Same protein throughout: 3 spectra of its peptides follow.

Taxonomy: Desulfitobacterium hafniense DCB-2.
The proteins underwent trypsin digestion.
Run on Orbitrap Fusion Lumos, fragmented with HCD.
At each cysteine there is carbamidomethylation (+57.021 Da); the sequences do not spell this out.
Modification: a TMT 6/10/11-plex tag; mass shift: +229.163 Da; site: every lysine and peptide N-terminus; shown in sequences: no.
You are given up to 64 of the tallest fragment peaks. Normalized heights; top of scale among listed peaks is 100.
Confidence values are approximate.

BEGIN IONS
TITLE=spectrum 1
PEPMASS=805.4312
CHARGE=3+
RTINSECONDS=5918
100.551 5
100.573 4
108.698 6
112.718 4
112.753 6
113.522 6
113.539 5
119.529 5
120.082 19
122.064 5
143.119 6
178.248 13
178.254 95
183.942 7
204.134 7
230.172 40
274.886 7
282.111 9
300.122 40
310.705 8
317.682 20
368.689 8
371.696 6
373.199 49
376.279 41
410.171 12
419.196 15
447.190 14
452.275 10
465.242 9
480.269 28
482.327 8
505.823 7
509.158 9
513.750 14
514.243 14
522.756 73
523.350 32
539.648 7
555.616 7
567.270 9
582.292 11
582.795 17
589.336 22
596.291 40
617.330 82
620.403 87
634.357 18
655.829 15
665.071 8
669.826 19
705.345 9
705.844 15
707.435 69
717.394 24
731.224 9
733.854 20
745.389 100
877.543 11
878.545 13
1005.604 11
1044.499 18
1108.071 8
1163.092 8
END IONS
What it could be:
* SYHQPSDFFAGAAVSPFK (secure, 99%)
Assigned peaks:
ion	m/z
imm F	120.082
cleaved tag	230.172
int. PSD-H2O	282.111
int. PSD	300.122
y3++	310.705
b4++	373.199
y1	376.279
int. PSDF	447.190
a2	452.275
b6++	465.242
b2	480.269
b7-H2O++	513.750
b7-NH3++	514.243
b7++	522.756
y2	523.350
a3	589.336
b8++	596.291
b3	617.330
y3	620.403
b9++	669.826
b10++	705.345
b10++ 13C	705.844
y4	707.435
a4	717.394
b11++	733.854
b4	745.389
y6	877.543
y8	1005.604
b7	1044.499

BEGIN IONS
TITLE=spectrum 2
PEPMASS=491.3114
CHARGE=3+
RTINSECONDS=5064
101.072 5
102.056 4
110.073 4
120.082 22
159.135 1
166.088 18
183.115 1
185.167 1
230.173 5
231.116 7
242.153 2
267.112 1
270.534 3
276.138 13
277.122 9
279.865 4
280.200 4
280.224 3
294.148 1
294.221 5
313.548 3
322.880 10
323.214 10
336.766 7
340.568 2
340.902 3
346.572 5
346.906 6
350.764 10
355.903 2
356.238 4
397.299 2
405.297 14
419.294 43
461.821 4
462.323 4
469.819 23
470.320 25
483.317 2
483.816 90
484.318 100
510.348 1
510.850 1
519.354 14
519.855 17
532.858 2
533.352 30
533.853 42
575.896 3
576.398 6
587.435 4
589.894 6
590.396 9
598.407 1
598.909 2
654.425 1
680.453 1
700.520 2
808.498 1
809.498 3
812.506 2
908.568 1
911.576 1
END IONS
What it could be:
* KIHEVLQF (secure, 99%)
Assigned peaks:
ion	m/z
imm Q	101.072
imm E	102.056
imm H	110.073
imm F	120.082
y1	166.088
cleaved tag	230.173
y2-H2O	276.138
y2-NH3	277.122
y2	294.148
b1++	294.221
b2++	350.764
b3++	419.294
b4++	483.816
b4++ 13C	484.318
b5++	533.352
b1	587.435
b6++	589.894
b2	700.520

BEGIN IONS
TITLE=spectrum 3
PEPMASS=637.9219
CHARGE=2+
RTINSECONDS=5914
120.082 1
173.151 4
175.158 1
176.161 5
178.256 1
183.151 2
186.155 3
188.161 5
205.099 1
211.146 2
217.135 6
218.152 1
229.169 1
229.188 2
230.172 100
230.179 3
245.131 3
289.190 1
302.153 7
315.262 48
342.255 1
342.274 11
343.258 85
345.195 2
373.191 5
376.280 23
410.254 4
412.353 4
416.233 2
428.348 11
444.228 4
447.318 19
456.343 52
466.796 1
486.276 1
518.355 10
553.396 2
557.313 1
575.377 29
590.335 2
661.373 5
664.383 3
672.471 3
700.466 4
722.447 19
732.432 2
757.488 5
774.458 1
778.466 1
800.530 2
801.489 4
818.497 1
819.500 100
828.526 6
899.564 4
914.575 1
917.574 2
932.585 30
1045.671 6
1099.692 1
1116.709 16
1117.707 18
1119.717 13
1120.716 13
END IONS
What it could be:
* ILPFGAAK (secure, 99%)
Assigned peaks:
ion	m/z
imm F	120.082
int. LP-CO	183.151
int. FG	205.099
int. LP	211.146
int. PF-CO	217.135
cleaved tag	230.172
int. PF	245.131
int. PFG	302.153
a1	315.262
b1	343.258
int. PFGA	373.191
y1	376.280
y6++	410.254
a2	428.348
int. PFGAA	444.228
y2	447.318
b2	456.343
y7++	466.796
y3	518.355
b3	553.396
y4	575.377
a4	672.471
b4	700.466
y5	722.447
b5	757.488
a6	800.530
y6	819.500
b6	828.526
b7	899.564
y7	932.585

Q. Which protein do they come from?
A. Methylenetetrahydrofolate reductase (Dhaf_0077, B8FY41).

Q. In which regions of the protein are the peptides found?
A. SYHQPSDFFAGAAVSPFK (155-172), KIHEVLQF (206-213), ILPFGAAK (229-236).

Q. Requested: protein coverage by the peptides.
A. Out of 523 residues, 34; that is 7%.